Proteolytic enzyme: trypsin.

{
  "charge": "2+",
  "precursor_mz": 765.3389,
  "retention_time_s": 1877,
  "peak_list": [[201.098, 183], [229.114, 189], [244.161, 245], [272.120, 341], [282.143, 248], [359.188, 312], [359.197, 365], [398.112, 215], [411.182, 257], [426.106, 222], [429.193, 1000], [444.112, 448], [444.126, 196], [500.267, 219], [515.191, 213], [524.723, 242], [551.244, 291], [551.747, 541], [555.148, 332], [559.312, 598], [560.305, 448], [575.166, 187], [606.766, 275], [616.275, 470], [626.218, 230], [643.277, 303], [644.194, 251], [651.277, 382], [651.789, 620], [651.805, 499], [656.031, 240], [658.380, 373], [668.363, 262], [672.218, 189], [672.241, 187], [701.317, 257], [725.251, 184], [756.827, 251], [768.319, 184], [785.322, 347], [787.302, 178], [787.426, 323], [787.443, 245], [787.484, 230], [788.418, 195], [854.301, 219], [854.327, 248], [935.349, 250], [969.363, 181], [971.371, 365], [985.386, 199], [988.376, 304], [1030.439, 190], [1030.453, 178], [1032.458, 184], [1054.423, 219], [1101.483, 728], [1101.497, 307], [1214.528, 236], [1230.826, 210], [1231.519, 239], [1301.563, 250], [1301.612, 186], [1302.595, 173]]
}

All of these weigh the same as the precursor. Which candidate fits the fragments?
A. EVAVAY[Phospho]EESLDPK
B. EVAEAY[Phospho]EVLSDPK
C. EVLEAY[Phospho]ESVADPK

The answer is B.

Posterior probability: 99%
Fragment ions: b2 at 229.114, b3-H2O at 282.143, y3 at 359.197, b4-H2O at 411.182, int EAY[Phospho]-H2O at 426.106, b4 at 429.193, int EAY[Phospho] at 444.112, y9++ at 551.244, y5 at 559.312, y10-H2O++ at 606.766, y11++ at 651.277, y6 at 658.380, b6-H2O at 725.251, prec-NH3++ at 756.827, y7 at 787.426, b7-H2O at 854.301, b8 at 971.371, y8 at 1030.453, y9 at 1101.483, y11 at 1301.563